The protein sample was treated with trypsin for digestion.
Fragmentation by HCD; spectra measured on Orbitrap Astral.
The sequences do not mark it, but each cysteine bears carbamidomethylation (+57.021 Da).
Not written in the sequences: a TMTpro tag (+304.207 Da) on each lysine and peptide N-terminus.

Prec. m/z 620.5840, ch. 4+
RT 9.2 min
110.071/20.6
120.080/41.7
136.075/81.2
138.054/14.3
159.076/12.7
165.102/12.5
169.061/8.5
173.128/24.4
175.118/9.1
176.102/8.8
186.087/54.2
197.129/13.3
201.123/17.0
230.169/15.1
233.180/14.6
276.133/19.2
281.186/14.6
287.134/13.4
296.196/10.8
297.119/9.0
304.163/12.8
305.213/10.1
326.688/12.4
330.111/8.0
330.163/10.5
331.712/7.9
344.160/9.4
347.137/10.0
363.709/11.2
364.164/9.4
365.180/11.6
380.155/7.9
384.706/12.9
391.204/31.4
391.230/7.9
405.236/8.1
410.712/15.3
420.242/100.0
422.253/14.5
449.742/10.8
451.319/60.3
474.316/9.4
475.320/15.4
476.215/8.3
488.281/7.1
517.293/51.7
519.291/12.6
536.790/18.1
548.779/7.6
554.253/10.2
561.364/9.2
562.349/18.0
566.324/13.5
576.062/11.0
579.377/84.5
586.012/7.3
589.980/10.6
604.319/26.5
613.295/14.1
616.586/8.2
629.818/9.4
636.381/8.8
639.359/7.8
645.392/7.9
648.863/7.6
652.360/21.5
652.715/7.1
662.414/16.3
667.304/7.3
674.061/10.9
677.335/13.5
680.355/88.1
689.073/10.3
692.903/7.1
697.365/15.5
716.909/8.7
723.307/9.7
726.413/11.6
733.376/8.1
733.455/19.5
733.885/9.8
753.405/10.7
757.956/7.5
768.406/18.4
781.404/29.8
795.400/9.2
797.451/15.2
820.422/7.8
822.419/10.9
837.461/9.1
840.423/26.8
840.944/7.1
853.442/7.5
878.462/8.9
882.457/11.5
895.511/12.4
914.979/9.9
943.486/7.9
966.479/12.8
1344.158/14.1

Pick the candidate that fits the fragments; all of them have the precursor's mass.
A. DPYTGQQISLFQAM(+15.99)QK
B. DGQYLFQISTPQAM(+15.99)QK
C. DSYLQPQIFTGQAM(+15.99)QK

A

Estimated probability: 99%
Peaks accounted for: {"F immonium": 120.080, "Y immonium": 136.075, "internal-TGQ": 287.134, "whole tag": 305.213, "y(3)-CH4SO^2": 331.712, "internal-QAM(+15.99)": 347.137, "y(3)^2": 363.709, "b(1)": 420.242, "y(1)": 451.319, "b(2)": 517.293, "y(6)^2": 536.790, "y(2)-H2O": 561.364, "y(2)-NH3": 562.349, "y(2)": 579.377, "a(3)": 652.360, "y(3)-CH4SO": 662.414, "b(3)": 680.355, "y(3)": 726.413, "y(4)-CH4SO": 733.455, "a(4)": 753.405, "b(4)": 781.404, "y(4)": 797.451, "b(6)": 966.479}